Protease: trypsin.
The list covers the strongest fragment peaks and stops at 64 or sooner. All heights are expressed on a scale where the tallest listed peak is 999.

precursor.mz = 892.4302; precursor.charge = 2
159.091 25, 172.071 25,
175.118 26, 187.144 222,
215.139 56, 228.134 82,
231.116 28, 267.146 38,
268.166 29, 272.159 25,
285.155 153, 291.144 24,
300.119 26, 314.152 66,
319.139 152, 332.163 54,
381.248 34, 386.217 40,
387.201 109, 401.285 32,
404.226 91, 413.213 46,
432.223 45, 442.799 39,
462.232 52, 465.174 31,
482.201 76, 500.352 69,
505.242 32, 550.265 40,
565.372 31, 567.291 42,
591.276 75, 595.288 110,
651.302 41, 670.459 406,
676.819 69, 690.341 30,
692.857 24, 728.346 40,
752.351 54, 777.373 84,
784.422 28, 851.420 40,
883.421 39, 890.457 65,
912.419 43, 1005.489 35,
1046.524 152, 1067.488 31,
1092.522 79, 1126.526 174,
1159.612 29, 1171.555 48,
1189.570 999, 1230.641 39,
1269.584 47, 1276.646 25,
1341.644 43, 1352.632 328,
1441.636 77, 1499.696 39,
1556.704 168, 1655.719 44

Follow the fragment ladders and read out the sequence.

With m/z 892.4302 and charge 2+, the precursor has a neutral mass of 1782.846 Da.

y series, read from the C-terminus, starting from water plus a proton (19.018):
y ion 462.232: +443.214 = a gap that this step does not resolve
y ion 591.276: +129.044 = E
y ion 690.341: +99.065 = V
y ion 777.373: +87.032 = S
y ion 890.457: +113.084 = L/I
y ion 1005.489: +115.032 = D
y ion 1092.522: +87.033 = S
y ion 1189.570: +97.048 = P
y ion 1352.632: +163.062 = Y
y ion 1499.696: +147.064 = F
y ion 1556.704: +57.008 = G
From the last y ion up to MH+: 227.15 = a gap consistent with A + R, or K + V

Here is the b series, read from the N-terminus and starting from a proton (1.007):
b2 228.134: +227.127 = a gap consistent with A + R, or L/I + N, or Q + V
b3 285.155: +57.021 = G
b4 432.223: +147.068 = F
b5 595.288: +163.065 = Y

Putting the steps together: {227.127}GFYPSDLSVE{443.214}. This is not a full sequence. Each L may be isoleucine.

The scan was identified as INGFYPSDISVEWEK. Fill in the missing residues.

227.127 Da is IN, whose residues add up to 227.127.
443.214 Da is WEK, whose residues add up to 443.217.
The whole peptide comes to 1782.846 Da, against 1782.846 measured.

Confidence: 99%
Assigned peaks: 462.232 y3, 591.276 y4, 690.341 y5, 777.373 y6, 890.457 y7, 1005.489 y8, 1092.522 y9, 1189.570 y10, 1352.632 y11, 676.819 y11(2+), 1499.696 y12, 1556.704 y13, 228.134 b2, 285.155 b3, 432.223 b4, 595.288 b5, 1171.555 y10-18, 267.146 b3-18, 404.226 a4, 567.291 a5, 883.421 prec-18(2+), 172.071 int. NG, 300.119 int. PSD, 319.139 int. NGF, 482.201 int. NGFY, 159.091 immonium W